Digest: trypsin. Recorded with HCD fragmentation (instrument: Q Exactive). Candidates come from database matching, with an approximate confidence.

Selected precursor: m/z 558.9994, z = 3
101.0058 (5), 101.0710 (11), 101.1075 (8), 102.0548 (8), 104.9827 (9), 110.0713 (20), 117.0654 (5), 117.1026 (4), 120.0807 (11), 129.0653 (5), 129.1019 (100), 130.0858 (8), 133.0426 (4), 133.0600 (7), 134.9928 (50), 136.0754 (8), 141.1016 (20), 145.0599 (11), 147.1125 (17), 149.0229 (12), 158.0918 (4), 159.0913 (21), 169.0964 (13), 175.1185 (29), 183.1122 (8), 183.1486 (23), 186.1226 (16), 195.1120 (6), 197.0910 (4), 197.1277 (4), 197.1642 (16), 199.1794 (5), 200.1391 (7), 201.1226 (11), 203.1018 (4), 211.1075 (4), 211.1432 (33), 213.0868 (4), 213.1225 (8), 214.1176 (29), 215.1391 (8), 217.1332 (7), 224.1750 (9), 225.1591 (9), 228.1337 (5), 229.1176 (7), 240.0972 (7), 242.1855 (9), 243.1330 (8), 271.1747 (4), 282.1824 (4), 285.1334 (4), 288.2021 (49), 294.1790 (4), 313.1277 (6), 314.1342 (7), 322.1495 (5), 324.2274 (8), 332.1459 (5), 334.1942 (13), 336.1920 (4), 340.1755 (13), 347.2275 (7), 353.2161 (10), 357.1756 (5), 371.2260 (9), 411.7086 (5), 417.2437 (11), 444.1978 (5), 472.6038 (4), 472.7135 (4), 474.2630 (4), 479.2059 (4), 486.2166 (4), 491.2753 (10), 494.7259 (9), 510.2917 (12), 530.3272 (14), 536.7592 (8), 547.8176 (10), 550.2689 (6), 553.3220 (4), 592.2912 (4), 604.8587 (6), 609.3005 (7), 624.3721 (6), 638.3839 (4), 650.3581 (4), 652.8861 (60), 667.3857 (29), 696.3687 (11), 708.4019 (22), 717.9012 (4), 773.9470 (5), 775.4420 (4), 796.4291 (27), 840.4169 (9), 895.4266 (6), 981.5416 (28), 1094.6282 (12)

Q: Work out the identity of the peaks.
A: 175.1185 = y1 +R | 288.2021 = y2 +L | 417.2437 = y3 +E | 530.3272 = y4 +I | 667.3857 = y5 +H | 334.1942 = y5^2 | 796.4291 = y6 +E | 981.5416 = y7 +K[Carbamidomethyl] | 491.2753 = y7^2 | 1094.6282 = y8 +I | 547.8176 = y8^2 | 652.8861 = y10^2 +PL | 773.9470 = y12^2 +LE | 242.1855 = b2 +KL | 371.2260 = b3 +E | 158.0918 = y1-NH3 | 271.1747 = y2-NH3 | 650.3581 = y5-NH3 | 708.4019 = y11-H2O^2 | 224.1750 = b2-H2O | 225.1591 = b2-NH3 | 353.2161 = b3-H2O | 282.1824 = b5-H2O^2 | 101.1075 = a1 | 553.3220 = parent-NH3^3 | 324.2274 = internal PLI | 638.3839 = internal PLIK[Carbamidomethyl]E | 775.4420 = internal PLIK[Carbamidomethyl]EH | 102.0548 = imm(E) | 110.0713 = imm(H)

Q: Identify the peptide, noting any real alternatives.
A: KLEPLIK[Carbamidomethyl]EHIELR (90%)